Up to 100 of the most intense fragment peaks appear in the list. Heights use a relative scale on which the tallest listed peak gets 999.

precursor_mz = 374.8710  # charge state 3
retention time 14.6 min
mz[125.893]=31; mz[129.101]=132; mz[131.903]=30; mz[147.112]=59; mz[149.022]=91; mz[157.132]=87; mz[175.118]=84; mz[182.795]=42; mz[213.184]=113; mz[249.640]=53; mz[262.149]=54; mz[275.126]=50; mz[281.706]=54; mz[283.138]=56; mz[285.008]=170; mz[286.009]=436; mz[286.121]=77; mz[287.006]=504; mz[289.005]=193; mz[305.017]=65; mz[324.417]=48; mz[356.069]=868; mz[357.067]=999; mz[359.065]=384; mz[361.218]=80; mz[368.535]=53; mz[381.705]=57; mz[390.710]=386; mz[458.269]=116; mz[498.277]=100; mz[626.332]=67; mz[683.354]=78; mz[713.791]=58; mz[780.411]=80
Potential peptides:
1) KVDPGQHVSR, probability 99%
PTMs: none; Elemental formula: C47H79N17O15; Calculated monoisotopic mass: 1121.5942 Da; Error: -2.7 ppm; Explained intensity: 18%; Bond coverage: 7 of 9; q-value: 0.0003; Neutral mass: 1121.591 Da; Stretches of unproven order: K1-D3
Matched peaks: y1+ 175.118, y4++ 249.640, y2+ 262.149, y3+ 361.218, b7++ 381.705, y7++ 390.710, y4+ 498.277, y5+ 626.332, y6+ 683.354, y7+ 780.411

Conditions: The peptides result from digestion with trypsin. Note that the data were acquired on LTQ Orbitrap Elite with HCD fragmentation.